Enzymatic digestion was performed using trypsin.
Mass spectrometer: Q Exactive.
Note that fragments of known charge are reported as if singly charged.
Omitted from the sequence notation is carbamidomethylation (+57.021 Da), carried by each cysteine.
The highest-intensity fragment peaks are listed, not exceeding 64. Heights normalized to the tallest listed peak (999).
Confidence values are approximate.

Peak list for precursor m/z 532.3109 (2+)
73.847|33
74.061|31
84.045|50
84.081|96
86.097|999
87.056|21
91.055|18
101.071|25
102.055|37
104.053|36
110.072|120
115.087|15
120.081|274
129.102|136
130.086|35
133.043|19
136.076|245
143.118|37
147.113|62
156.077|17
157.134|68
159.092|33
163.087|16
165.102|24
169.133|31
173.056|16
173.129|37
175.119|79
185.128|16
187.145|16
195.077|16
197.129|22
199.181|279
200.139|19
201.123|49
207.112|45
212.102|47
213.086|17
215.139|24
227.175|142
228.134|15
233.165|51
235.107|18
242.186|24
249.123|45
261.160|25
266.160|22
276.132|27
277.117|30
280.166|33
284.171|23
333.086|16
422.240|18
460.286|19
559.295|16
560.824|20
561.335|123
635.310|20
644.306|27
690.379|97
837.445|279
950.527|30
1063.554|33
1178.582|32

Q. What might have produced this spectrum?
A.
* ILFETATLR - very strong

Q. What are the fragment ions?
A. 74.061 imm T, 84.045 imm E-H2O, 86.097 imm L/I, 102.055 imm E, 120.081 imm F, 175.119 y1+, 187.145 int(TL-CO), 197.129 int(TL-H2O), 199.181 a2+, 215.139 int(TL), 227.175 b2+, 233.165 int(LF-CO), 249.123 int(FE-CO), 261.160 int(LF), 277.117 int(FE), 460.286 y4+, 561.335 y5+, 690.379 y6+, 837.445 y7+, 950.527 y8+

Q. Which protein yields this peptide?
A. Histidine kinase/HSP90-like ATPase domain-containing protein (NEMVEDRAFT_v1g181671, A7RT97), residues 733 to 741.